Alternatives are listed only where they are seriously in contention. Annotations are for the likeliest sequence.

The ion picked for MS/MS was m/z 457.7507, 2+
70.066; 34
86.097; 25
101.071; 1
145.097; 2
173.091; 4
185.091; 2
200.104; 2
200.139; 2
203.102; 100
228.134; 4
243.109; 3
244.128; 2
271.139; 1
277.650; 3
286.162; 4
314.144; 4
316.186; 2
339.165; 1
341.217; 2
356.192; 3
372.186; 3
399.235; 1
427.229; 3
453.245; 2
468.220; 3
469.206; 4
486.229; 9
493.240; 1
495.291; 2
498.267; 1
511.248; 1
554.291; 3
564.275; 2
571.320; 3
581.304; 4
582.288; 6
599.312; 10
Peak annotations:
- 70.066: imm. P
- 86.097: imm. L/I
- 101.071: imm. Q
- 145.097: a2
- 173.091: b2
- 185.091: y2-H2O
- 200.104: AQ internal
- 200.139: NI-CO internal
- 203.102: y2
- 228.134: NI internal
- 243.109: QN internal
- 244.128: b3
- 271.139: AAQ internal
- 314.144: AQN internal
- 316.186: y3
- 341.217: NII internal
- 356.192: QNI internal
- 372.186: b4
- 427.229: AQNI internal
- 468.220: b5-H2O
- 469.206: b5-NH3
- 486.229: b5
- 571.320: a6
- 581.304: b6-H2O
- 582.288: b6-NH3
- 599.312: b6
Matches:
1. TAAQNIIPS	high
PTMs: none | Mass error: -0.1 ppm | Explained intensity: 91% | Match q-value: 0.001 | From protein: Glyceraldehyde-3-phosphate dehydrogenase (GPD, Q8WZN0) | Species: Sordaria macrospora | Precursor neutral mass: 913.487 Da | Specificity: one end was not made by the enzyme | Residues whose order the peaks leave open: T1-A2, P8-S9

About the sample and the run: Sample source (organism): Sordaria macrospora. Conditions of this sample: strain: R19027 (wild type); genotype: wild type; genome: PRJNA391581; material: mycelium; time: 7 days; medium: BMM liquid medium; method: trypsin digestion, pH 8. Protein cleavage by trypsin.